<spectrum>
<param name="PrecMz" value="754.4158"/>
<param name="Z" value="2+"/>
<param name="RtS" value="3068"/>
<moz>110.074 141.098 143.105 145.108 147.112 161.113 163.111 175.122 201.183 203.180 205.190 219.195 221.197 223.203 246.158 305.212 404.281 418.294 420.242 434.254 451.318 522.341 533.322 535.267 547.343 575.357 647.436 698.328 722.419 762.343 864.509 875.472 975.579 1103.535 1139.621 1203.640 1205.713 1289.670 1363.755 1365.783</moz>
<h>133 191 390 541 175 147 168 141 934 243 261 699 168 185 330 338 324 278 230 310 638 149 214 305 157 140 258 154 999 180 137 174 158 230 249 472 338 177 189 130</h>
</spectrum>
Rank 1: [+304.2054]-DDYLM[+15.9949]VK[+304.2054] (90%)
Mods: an iTRAQ 8-plex tag on the N-terminus, oxidation on M5 and an iTRAQ 8-plex tag on K7
Monoisotopic mass: 1506.8213 Da
Precursor error: -2.8 ppm
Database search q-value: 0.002
Residues whose order the peaks leave open: L4-V6
Peaks accounted for:
mz,ion
451.318,y1
420.242,b1
535.267,b2
698.328,b3
722.419,precursor-CH4SO++
305.212,whole tag

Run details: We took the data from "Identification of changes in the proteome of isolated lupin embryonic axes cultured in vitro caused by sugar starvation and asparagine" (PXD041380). Species in the dataset: Lupinus albus and Lupinus mutabilis. The study asks how sugar starvation and asparagine feeding change the proteome of lupin embryonic axes, with a focus on lipid breakdown, peroxisomes and autophagy. Embryonic axes of white lupin and Andean lupin were isolated from imbibed seeds and cultured for 96 h in the dark on Heller medium with or without 60 mM sucrose, each with or without 35 mM asparagine. Proteins were compared by multiplexed iTRAQ labelling in three independent experiments. Protein digestion was performed with trypsin. Instrument: Q Exactive.